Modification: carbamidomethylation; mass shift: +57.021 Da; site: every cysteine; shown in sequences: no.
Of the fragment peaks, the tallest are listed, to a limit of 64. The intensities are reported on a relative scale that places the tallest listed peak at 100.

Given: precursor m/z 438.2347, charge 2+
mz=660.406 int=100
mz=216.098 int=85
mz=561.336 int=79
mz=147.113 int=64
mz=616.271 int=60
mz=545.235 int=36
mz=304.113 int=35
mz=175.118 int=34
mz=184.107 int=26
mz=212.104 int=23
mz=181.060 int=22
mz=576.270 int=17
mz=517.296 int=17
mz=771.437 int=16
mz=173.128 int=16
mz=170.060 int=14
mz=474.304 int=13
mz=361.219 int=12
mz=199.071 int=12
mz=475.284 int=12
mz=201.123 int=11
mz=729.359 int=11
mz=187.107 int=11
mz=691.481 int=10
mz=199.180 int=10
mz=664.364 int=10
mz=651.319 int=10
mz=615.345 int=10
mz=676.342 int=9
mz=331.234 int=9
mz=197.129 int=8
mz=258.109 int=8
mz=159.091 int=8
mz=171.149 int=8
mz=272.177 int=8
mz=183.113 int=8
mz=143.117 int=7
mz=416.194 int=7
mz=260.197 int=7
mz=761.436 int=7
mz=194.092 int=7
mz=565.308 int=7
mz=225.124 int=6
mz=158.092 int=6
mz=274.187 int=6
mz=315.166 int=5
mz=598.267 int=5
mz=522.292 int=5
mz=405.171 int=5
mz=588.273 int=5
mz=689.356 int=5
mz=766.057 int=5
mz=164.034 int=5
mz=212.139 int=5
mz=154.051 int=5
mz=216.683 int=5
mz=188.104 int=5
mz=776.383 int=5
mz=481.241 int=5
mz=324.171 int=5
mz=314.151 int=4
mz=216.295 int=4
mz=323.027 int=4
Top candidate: QT(-18.01)FGEAIK, probable, 90%
Modifications: dehydration on T2
Molecular formula: C40H62N10O12
Calculated mass: 874.4549 Da
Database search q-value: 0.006
Stretches of unproven order: Q1-T2
Annotated peaks:
y1 147.11
y2 260.20
y3 331.23
y5 517.30
y6 664.36
b2 212.10
b4 416.19
b5 545.24
b6 616.27
b7 729.36
y6-NH3++ 324.17
b2-H2O 194.09
b6-H2O 598.27
a2 184.11
int(GEA) 258.11

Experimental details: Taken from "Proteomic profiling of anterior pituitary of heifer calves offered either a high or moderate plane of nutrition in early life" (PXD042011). The sample derives from Bos taurus. The study asks how an enhanced plane of nutrition in early life affects the anterior pituitary proteome of heifer calves. Calves were fed a high or moderate plane of nutrition from 3 to 21 weeks of age. Anterior pituitary tissue was then harvested for label-free proteomics. Sample details: material: anterior pituitary; time: 21 weeks of age. Digested with trypsin. Recorded with HCD fragmentation (instrument: Q Exactive HF).